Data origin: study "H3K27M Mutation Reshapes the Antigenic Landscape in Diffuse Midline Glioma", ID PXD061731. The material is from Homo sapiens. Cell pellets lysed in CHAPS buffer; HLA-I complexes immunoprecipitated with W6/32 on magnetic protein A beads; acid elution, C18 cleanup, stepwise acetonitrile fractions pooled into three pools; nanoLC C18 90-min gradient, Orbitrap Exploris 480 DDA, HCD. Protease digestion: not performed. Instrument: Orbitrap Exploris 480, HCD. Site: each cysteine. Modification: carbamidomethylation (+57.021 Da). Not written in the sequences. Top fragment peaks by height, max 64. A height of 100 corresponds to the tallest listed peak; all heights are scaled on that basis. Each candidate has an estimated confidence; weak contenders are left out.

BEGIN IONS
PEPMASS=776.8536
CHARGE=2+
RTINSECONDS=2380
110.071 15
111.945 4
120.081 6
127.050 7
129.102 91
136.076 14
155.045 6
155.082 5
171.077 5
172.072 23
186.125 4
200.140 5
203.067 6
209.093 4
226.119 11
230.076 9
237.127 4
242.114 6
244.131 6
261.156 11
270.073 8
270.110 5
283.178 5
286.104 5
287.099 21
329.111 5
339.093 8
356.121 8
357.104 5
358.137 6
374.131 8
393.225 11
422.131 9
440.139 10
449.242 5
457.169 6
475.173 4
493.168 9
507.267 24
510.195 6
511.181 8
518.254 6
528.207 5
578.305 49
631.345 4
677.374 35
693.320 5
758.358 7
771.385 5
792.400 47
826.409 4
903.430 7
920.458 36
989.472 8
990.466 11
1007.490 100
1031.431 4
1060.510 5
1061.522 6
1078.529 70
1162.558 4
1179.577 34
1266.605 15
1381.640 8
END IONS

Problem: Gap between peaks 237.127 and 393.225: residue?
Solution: Spacing 156.098 -> arginine (R), residue mass 156.101.

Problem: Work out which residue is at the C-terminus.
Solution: A, that is, alanine.

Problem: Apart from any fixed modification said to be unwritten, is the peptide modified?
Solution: No reportable modification.

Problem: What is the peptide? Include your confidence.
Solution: GNDSTASQDVANRFA (confident)

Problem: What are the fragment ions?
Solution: 120.08 imm. F, 155.05 b2-17, 172.07 b2, 203.07 DS internal, 230.08 ND internal, 237.13 y2, 270.07 b3-17, 287.10 b3, 356.12 b4-18, 357.10 b4-17, 374.13 b4, 393.23 y3, 457.17 b5-18, 507.27 y4, 528.21 b6-18, 578.31 y5, 677.37 y6, 792.40 y7, 903.43 y8-17, 920.46 y8, 989.47 y9-18, 990.47 y9-17, 1007.49 y9, 1060.51 y10-18, 1061.52 y10-18+i, 1078.53 y10, 1162.56 y11-17, 1179.58 y11, 1266.61 y12, 1381.64 y13